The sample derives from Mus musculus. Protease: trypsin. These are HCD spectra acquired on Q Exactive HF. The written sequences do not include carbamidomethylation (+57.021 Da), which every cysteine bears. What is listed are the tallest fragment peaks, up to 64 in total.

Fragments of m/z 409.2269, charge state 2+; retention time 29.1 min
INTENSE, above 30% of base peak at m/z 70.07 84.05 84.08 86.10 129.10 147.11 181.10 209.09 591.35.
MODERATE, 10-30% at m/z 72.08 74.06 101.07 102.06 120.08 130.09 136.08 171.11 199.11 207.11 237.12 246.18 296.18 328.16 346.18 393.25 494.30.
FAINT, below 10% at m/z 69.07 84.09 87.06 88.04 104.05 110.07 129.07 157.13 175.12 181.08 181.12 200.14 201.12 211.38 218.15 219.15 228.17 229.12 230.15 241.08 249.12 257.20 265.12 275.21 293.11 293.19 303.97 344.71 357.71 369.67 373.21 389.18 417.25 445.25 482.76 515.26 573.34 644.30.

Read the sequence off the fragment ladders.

The precursor at m/z 409.2269 with charge 2+ has a neutral mass of 816.439 Da.

From the C-terminus, the y series, with water plus one proton (19.018) as its origin:
y1 147.11: +128.09 = K
y2 246.18: +99.07 = V
y3 393.25: +147.07 = F
y4 494.30: +101.05 = T
y5 591.35: +97.05 = P
Last y ion to MH+: 226.10 = possibly E + P (order not shown)

So far the sequence reads (226.10 Da)PTFVK, with masses in place of the unread parts.

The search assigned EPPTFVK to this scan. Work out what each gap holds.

226.10 = EP (calculated 226.095)
Peptide mass: 816.438 Da (calculated).

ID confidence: 99%
Peak labels:
y1: 147.11
y2: 246.18
y3: 393.25
y4: 494.30
y5: 591.35
y5++: 296.18
y6++: 344.71
y1-H2O: 129.10
y1-NH3: 130.09
y2-H2O: 228.17
y5-H2O: 573.34
b2-H2O: 209.09
a1: 102.06
a2: 199.11
internal-TF: 249.12
internal-PTF-H2O: 328.16
internal-PTF: 346.18
internal-PTFV: 445.25
Imm-P: 70.07
Imm-V: 72.08
Imm-T: 74.06
Imm-E-H2O: 84.05
Imm-K-NH3: 84.08
Imm-F: 120.08